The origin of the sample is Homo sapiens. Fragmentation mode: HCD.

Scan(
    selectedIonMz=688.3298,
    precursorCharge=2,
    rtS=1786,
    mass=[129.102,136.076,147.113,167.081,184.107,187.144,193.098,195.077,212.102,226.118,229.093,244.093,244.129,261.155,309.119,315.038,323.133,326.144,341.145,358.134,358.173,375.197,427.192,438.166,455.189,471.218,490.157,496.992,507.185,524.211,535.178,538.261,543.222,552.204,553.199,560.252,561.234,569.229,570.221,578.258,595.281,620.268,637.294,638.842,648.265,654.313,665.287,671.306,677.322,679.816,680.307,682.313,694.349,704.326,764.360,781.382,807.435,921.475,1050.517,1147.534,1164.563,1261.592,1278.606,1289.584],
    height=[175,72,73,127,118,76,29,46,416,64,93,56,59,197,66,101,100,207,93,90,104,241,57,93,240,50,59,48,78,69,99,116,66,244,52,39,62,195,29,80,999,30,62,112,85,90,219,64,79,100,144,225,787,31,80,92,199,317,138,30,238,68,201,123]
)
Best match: PNNENIVGYNNK
Match probability: 99%
Competing matches: none found
Modifications: none; Theoretical neutral mass: 1374.6528 Da; Mass error: -5.6 ppm; Explained intensity: 76%; Backbone bonds with an ion: 11 of 11; Source protein: Pre-mRNA-processing-splicing factor 8 (PRPF8, Q6P2Q9); Taxon: Homo sapiens; Observed mass: 1374.645 Da
Fragment assignments: y1 147.113; y2 261.155; y3 375.197; y4 538.261; y5 595.281; y6 694.349; y7 807.435; y8 921.475; y9 1050.517; y10 1164.563; y11 1278.606; b2 212.102; b3 326.144; b4 455.189; b5 569.229; b6 682.313; b7 781.382; y1-H2O 129.102; y2-NH3 244.129; y3-NH3 358.173; y5-NH3 578.258; y6-NH3 677.322; y10-NH3 1147.534; b2-NH3 195.077; b3-NH3 309.119; b5-NH3 552.204; b6-NH3 665.287; b7-NH3 764.360; a2 184.107; a4 427.192; precursor-NH3 2+ 679.816; internal NN 229.093; internal NE 244.093; internal NNE 358.134; internal NENI 471.218; Y immonium 136.076